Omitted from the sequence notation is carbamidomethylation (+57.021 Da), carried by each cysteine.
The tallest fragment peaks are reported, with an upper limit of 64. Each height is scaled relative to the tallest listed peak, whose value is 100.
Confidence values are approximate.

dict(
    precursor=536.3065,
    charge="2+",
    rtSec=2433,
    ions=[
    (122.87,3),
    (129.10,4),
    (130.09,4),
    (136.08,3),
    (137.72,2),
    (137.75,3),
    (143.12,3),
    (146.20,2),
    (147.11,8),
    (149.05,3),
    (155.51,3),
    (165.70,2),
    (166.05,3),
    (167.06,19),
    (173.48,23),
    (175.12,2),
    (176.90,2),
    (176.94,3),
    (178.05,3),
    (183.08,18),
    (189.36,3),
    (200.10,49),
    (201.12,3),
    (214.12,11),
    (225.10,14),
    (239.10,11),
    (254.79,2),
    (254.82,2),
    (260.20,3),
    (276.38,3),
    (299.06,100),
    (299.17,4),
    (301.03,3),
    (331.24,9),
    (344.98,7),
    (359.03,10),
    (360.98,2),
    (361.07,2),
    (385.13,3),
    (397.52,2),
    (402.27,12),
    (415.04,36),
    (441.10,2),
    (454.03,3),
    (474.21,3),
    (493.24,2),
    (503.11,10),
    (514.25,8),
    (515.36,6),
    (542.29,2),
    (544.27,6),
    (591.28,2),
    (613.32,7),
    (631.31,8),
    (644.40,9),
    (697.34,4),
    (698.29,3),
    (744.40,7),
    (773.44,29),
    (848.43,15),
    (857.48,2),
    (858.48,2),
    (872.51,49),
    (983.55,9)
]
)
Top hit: AQVEEIAALK
Conf.: 99%
Calculated monoisotopic mass: 1070.5972 Da; Error: +1.2 ppm; Explained intensity: 36%; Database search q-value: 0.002; From protein: Large ribosomal subunit protein uL11 (rplK, P62433); Protein positions: 103-112; Observed mass: 1070.598 Da; Termini: one end was not made by the enzyme
Peaks accounted for: 129.10 (y1-18); 130.09 (y1-17); 147.11 (y1); 183.08 (b2-17); 200.10 (b2); 260.20 (y2); 299.17 (b3); 331.24 (y3); 402.27 (y4); 515.36 (y5); 644.40 (y6); 773.44 (y7); 872.51 (y8); 983.55 (y9-17)

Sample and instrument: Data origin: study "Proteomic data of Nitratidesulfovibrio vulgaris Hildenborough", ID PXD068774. Organism of origin: Nitratidesulfovibrio vulgaris str. Hildenborough. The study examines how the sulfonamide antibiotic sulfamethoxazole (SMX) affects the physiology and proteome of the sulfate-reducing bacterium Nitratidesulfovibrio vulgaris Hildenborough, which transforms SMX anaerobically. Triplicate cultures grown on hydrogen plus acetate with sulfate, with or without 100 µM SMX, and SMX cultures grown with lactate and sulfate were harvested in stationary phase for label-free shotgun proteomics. enzyme=trypsin. The measurements used Orbitrap Fusion as the mass spectrometer and HCD for fragmentation.